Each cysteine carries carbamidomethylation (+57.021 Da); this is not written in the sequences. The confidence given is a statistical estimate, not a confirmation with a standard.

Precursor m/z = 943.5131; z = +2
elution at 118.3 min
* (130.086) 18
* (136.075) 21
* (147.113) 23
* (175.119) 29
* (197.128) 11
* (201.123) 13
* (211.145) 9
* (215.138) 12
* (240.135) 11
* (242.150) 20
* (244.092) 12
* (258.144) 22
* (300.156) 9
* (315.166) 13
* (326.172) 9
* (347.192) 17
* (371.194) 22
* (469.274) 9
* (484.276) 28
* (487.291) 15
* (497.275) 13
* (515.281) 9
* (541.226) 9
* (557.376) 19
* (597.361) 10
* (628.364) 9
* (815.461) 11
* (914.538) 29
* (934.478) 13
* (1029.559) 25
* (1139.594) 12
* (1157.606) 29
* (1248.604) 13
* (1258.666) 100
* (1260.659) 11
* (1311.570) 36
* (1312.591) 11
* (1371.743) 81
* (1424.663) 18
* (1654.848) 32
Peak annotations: 175.119 -> y1 +R; 557.376 -> y5; 815.461 -> y7 +EE; 914.538 -> y8 +V; 1029.559 -> y9 +D; 1157.606 -> y10 +Q; 1258.666 -> y11 +T; 1371.743 -> y12 +I; 315.166 -> b3 +KAD; 515.281 -> b5 +SI; 628.364 -> b6 +I; 1139.594 -> y10-H2O; 497.275 -> b5-H2O; 197.128 -> int IT-H2O; 201.123 -> int SI; 215.138 -> int IT; 244.092 -> int QD; 300.156 -> int EGI
Matches:
#1 KADSIITQDVEEGILVR (confident)
Modified residues: none | Calculated monoisotopic mass: 1885.0157 Da | Precursor mass error: -2.1 ppm | Cleavages seen: 9 of 16 | Measured neutral mass: 1885.012 Da | Residues whose order the peaks leave open: K1-D3, S4-I5, G13-V16

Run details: Sample from Schistosoma mansoni. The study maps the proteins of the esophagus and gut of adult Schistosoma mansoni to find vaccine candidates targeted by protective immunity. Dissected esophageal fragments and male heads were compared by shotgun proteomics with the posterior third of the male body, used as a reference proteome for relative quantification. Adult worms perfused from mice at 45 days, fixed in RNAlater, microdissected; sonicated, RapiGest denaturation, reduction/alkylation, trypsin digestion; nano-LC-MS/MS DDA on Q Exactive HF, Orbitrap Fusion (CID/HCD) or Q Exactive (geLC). Experimental condition: material: male head; time: adult, 45 days after mouse infection; sex: male. Proteolysis was carried out with trypsin.